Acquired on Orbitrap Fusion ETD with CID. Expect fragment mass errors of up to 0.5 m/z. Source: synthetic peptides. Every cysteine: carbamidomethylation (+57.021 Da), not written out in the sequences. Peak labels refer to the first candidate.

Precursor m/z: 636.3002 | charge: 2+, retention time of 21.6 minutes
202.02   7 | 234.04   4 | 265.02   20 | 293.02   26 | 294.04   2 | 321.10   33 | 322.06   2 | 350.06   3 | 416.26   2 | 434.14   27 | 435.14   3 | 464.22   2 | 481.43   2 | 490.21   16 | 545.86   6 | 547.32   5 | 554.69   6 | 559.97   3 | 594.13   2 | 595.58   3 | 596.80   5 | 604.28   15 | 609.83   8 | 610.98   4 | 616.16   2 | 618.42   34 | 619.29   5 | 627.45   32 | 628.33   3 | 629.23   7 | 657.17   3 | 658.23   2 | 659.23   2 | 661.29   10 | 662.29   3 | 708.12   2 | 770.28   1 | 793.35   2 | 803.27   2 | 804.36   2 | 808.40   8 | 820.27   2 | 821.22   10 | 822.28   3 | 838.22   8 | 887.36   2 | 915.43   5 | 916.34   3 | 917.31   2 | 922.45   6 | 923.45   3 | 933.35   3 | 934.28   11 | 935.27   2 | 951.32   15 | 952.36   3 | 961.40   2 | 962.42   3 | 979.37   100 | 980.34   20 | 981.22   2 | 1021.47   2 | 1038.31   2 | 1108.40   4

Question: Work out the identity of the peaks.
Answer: y2 234.04, a2 265.02, b2 293.02, y3 321.10, b3 350.06, y4 434.14, y4+i 435.14, b4 464.22, y9^2 490.21, y5 547.32, y10^2 554.69, b5-NH3 594.13, parent-H2O^2 627.45, y6 661.29, y6+i 662.29, y7 808.40, b7-H2O 820.27, b7-NH3 821.22, b7-NH3+i 822.28, b7 838.22, y8 922.45, y8+i 923.45, b8-H2O 933.35, b8-NH3 934.28, b8-NH3+i 935.27, b8 951.32, b8+i 952.36, y9-H2O 961.40, y9-NH3 962.42, y9 979.37, y9+i 980.34, b9 1038.31

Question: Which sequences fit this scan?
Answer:
1. YEGNM[+15.9949]NIISSK (0.99)

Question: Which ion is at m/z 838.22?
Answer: The peak at m/z 838.22 is b7: the first 7 residues (YEGNMNI), charge 1+.

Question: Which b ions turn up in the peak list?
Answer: b2, b3, b4, b7, b8 and b9.

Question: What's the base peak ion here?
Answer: The ion y9 gives the peak at m/z 979.37; it corresponds to the last 9 residues (GNMNIISSK), charge 1+.

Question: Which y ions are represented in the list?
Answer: y2, y3, y4, y5, y6, y7, y8, y9 and y10.